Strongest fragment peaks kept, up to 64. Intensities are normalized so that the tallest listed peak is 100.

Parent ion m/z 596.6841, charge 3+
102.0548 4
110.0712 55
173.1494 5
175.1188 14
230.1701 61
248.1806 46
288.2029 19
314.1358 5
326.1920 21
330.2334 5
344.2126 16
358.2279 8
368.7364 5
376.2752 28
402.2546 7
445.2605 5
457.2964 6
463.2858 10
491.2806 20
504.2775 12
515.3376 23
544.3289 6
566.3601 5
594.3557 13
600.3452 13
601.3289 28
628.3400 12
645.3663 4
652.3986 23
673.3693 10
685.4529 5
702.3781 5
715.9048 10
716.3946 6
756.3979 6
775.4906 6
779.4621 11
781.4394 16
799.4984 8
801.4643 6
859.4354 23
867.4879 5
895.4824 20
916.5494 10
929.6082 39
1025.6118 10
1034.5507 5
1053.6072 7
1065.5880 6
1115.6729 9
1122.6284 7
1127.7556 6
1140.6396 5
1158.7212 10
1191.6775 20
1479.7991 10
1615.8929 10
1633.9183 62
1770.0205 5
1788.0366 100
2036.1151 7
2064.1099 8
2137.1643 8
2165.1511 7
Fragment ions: 376.2752 (y1) | 929.6082 (y6) | 1115.6729 (y8) | 715.9048 (y11++) | 358.2279 (b1) | 445.2605 (b2) | 544.3289 (b3) | 673.3693 (b4) | 859.4354 (b6) | 685.4529 (y4-NH3) | 799.4984 (y5-NH3) | 330.2334 (a1) | 1788.0366 (precursor) | 102.0548 (imm(E)) | 230.1701 (tag ion)
Proposed sequence: (tmt)-QSVEADINGLRK(tmt) [almost certain, 99%]
Explained intensity: 33%
Backbone bonds with an ion: 6 of 11
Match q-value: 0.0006
Species: Homo sapiens

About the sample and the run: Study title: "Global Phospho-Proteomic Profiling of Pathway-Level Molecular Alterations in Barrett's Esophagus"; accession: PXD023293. The sample originates from Homo sapiens. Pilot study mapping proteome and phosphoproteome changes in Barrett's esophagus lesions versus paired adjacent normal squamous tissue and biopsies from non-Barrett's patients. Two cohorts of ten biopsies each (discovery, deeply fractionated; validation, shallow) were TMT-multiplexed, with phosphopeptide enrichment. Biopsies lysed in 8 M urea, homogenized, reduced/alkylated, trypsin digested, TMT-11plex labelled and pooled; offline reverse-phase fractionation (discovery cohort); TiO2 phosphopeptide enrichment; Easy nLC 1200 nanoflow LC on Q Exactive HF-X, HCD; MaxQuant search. Conditions of this sample: material: esophageal biopsy; multiplexed: Barrett's esophagus, paired adjacent normal and non-Barrett's control biopsies. The digesting enzyme was trypsin. Instrument used: Q Exactive HF-X. Multiply charged fragments may be listed at their singly charged m/z, since the data were charge-deconvoluted.